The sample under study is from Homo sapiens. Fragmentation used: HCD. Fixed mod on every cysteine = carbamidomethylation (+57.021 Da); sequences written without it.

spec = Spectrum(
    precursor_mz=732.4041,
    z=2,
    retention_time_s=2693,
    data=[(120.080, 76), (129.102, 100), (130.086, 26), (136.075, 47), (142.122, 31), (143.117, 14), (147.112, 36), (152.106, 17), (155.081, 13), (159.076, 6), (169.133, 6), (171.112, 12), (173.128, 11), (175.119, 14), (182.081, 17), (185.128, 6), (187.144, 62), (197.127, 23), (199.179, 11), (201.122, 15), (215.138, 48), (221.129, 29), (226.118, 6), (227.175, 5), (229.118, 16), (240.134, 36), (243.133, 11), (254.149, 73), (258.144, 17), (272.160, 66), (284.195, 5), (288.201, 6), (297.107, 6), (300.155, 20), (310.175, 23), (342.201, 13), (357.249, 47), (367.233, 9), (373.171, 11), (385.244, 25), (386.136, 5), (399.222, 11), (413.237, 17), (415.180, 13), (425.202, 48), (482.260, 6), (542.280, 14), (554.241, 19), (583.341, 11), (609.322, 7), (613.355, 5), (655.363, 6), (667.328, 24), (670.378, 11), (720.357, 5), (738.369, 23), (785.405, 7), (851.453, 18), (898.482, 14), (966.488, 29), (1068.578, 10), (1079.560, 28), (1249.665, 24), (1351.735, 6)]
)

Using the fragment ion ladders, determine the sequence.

The uncharged mass of the precursor at m/z 732.4041 (2+) is 1462.794 Da.

y series, reading in from the C-terminus, initial value water plus a proton (19.018):
y1 182.081: +163.063 = Y
y2 297.107: +115.026 = D
y3 425.202: +128.095 = K
y4 554.241: +129.039 = E
y5 667.328: +113.087 = L/I
y6 738.369: +71.041 = A
y7 851.453: +113.084 = L/I
y9 1079.560: +228.107 = a gap that could be D + L/I, or E + V, or M + P
y11 1249.665: +170.105 = a gap that could be A + V, or G + L/I
Subtract the last y ion from the whole peptide (MH+): 214.14 = a gap that could be L/I + T

b series | from N-terminus | start H+ (1.007):
b2 215.138: +214.131 = a gap that could be L/I + T
b3 272.160: +57.022 = G
b4 385.244: +113.084 = L/I
b6 613.355: +228.111 = a gap that could be D + L/I, or E + V, or M + P

So far the sequence reads (214.131 Da)GL(228.111 Da)LALEKDY, with masses in place of the unread parts. L = Leu or Ile.

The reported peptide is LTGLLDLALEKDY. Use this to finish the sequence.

LT weighs 214.132, for the gap of 214.131.
LD weighs 228.111, for the gap of 228.111.
Peptide mass: 1462.792 Da (calculated).

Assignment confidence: 0.99
Ion assignments: immonium Y 136.075, int(GL-CO) 143.117, int(TG) 159.076, int(GL) 171.112, y1 182.081, int(LA) 185.128, a2 187.144, b2-H2O 197.127, int(LL-CO) 199.179, int(LD-CO) 201.122, b2 215.138, int(LL) 227.175, int(LD) 229.118, int(EK-H2O) 240.134, int(LE) 243.133, b3-H2O 254.149, int(EK) 258.144, b3 272.160, int(GLL) 284.195, y2 297.107, int(DLA) 300.155, int(LLD) 342.201, a4 357.249, b4-H2O 367.233, int(EKD) 373.171, b4 385.244, int(GLLD) 399.222, int(LDLA) 413.237, y3 425.202, y4 554.241, b6 613.355, y5 667.328, y6-H2O 720.357, y6 738.369, y7 851.453, y9 1079.560, y11 1249.665